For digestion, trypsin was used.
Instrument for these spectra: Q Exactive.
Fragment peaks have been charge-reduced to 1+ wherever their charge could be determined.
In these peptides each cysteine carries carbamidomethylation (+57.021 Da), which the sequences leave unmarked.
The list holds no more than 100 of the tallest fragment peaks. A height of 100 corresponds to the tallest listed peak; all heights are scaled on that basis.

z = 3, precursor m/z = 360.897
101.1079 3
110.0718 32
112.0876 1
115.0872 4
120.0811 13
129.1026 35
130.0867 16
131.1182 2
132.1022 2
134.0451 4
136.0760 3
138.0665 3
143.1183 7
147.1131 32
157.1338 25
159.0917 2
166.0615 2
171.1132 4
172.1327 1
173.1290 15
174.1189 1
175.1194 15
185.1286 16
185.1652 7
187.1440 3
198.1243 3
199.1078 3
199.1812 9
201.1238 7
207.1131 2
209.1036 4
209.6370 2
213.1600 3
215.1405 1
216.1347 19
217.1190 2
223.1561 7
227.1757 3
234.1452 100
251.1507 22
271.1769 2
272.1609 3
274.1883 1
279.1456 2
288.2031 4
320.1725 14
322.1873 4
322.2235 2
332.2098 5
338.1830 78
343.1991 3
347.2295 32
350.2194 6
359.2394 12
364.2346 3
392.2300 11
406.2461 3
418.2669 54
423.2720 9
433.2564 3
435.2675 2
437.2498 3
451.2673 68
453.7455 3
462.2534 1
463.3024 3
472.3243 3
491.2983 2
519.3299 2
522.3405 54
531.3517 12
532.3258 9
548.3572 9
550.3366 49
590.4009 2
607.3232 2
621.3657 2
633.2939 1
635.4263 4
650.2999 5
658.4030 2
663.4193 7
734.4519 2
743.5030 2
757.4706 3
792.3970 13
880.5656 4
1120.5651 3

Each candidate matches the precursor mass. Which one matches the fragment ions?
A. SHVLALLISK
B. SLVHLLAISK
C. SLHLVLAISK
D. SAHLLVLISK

The peptide is SLHLVLAISK (C).

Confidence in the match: high
Annotation:
147.1131 → y1
234.1452 → y2
347.2295 → y3
174.1189 → y3++
418.2669 → y4
209.6370 → y4++
531.3517 → y5
743.5030 → y7
880.5656 → y8
201.1238 → b2
338.1830 → b3
451.2673 → b4
550.3366 → b5
663.4193 → b6
332.2098 → b6++
734.4519 → b7
129.1026 → y1-H2O
130.0867 → y1-NH3
216.1347 → y2-H2O
217.1190 → y2-NH3
320.1725 → b3-H2O
433.2564 → b4-H2O
532.3258 → b5-H2O
173.1290 → a2
423.2720 → a4
522.3405 → a5
635.4263 → a6
157.1338 → internal LA-CO
185.1286 → internal LA
185.1652 → internal LV-CO
213.1600 → internal LV
223.1561 → internal LH-CO
251.1507 → internal LH
272.1609 → internal AIS
350.2194 → internal HLV
364.2346 → internal LHL
463.3024 → internal LHLV
101.1079 → imm K
110.0718 → imm H